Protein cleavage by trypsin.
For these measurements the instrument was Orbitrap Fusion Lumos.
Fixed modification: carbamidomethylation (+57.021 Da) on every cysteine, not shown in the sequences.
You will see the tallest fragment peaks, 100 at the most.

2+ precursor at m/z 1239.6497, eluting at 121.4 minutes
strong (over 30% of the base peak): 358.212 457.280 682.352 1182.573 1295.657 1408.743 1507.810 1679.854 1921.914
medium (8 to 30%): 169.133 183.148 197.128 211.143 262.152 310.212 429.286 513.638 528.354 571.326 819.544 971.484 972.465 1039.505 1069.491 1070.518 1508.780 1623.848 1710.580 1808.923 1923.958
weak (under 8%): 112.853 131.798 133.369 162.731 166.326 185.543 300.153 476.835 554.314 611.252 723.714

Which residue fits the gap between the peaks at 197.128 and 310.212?
Taking the difference yields 113.084, in agreement with leucine or isoleucine (L/I), residue mass 113.084.

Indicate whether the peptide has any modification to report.
No, none to report.

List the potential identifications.
1) VPLFVNEGDVLIINTGDGSYISR | 99%

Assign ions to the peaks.
1182.573 (y11), 1679.854 (y16), 1408.743 (y13), 682.352 (y6), 1295.657 (y12), 457.280 (b4), 1507.810 (y14), 358.212 (y3-NH3), 429.286 (a4), 1069.491 (y10), 1923.958 (b19-NH3), 197.128 (b2), 211.143 (int PL), 310.212 (b3), 971.484 (b9), 183.148 (int PL-CO), 169.133 (a2), 571.326 (int PLFVN), 262.152 (y2)

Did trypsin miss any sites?
Missed cleavages: none.

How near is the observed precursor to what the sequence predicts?
Using the theoretical m/z of 1239.6474, one obtains an error of +1.9 ppm.

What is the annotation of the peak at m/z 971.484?
The ion b9 accounts for m/z 971.484: the first 9 residues (VPLFVNEGD), charge 1+.